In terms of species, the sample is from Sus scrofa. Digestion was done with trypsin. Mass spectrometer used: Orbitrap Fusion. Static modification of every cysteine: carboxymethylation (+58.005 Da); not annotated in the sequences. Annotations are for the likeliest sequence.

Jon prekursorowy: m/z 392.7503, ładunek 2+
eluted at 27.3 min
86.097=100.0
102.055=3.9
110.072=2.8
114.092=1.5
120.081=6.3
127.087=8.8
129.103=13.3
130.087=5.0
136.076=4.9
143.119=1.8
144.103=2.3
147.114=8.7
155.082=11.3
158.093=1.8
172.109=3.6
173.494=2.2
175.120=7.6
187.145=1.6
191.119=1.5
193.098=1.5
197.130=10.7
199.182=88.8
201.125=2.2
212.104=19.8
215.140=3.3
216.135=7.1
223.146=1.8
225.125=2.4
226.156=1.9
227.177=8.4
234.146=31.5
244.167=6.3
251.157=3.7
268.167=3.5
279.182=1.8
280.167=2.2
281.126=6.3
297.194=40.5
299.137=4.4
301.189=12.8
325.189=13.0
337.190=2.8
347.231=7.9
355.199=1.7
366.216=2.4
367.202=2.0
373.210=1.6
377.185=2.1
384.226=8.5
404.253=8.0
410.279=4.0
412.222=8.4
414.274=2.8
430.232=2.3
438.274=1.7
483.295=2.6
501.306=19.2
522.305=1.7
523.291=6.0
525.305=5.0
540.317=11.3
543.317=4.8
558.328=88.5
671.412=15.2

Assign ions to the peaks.
y1 147.11, y2 234.15, y3 347.23, y4 404.25, y5 501.31, y5(2+) 251.16, y6 558.33, y7 671.41, b2 227.18, b5 438.27, y1-H2O 129.10, y1-NH3 130.09, y2-H2O 216.14, y5-H2O 483.30, y6-H2O 540.32, a2 199.18, a5 410.28, internal GP-CO 127.09, internal GP 155.08, internal LS 201.13, internal GPG 212.10, internal IGP 268.17, internal IGPG 325.19, internal PGLS 355.20, imm. L/I 86.10

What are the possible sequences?
LIGPGLSK 99%

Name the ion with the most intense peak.
m/z 86.097 corresponds to imm. L/I, i.e. the immonium ion of leucine or isoleucine.

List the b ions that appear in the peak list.
b2 and b5.